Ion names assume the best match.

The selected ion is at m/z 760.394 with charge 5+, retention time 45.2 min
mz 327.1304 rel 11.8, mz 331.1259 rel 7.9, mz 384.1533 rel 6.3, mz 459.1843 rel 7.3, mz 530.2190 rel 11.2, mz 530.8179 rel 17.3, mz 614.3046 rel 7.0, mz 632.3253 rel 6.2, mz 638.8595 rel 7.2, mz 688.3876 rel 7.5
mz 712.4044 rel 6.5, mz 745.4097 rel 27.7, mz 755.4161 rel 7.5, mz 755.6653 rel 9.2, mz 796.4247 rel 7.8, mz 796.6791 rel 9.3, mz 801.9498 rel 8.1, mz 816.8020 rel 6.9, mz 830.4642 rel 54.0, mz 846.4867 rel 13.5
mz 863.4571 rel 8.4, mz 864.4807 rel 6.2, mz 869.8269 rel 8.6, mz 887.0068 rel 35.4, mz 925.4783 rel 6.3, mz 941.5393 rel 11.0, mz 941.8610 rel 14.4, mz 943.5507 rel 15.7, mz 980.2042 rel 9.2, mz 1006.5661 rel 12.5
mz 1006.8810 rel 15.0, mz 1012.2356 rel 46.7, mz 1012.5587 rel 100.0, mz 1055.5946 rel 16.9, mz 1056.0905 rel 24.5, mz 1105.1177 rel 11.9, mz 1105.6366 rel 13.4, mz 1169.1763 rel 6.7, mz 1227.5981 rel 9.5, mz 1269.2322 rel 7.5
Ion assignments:
530.8179 → y9(2+)
638.8595 → y11(2+)
688.3876 → y12(2+)
745.4097 → y13(2+)
801.9498 → y14(2+)
830.4642 → y15(2+)
887.0068 → y16(2+)
943.5507 → y17(2+)
1055.5946 → y19(2+)
1105.1177 → y20(2+)
1169.1763 → y21(2+)
869.8269 → y24(3+)
941.5393 → y26(3+)
1012.2356 → y28(3+)
331.1259 → b3
459.1843 → b4
530.2190 → b5
327.1304 → PDN internal
1056.0905 → y19(2+) iso1
Proposed peptide: NTDQASM[+15.9949]PDNTAAQKVSHLLGINVTDFTRGILTPR - very strong, 99%
Mods: oxidation on M7
Calculated mass: 3796.9166 Da
Intensity explained: 54%
Bond coverage: 17 of 34
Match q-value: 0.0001
Taxon: Homo sapiens
Residues the ladder does not order: N1-D3, S6-M7, P8-D9, N10-T11, A12-Q14, S17-H18, T25-D26, F27-R35

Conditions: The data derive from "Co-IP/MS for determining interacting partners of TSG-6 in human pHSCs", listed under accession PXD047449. The sample material stems from Homo sapiens. The sample: material: primary hepatic stellate cells; treatment: vehicle (PBS); time: 1 h; extract: anti-His tag co-immunoprecipitation. enzyme=trypsin. The mass spectrometer used was Orbitrap Fusion, with HCD as the fragmentation method.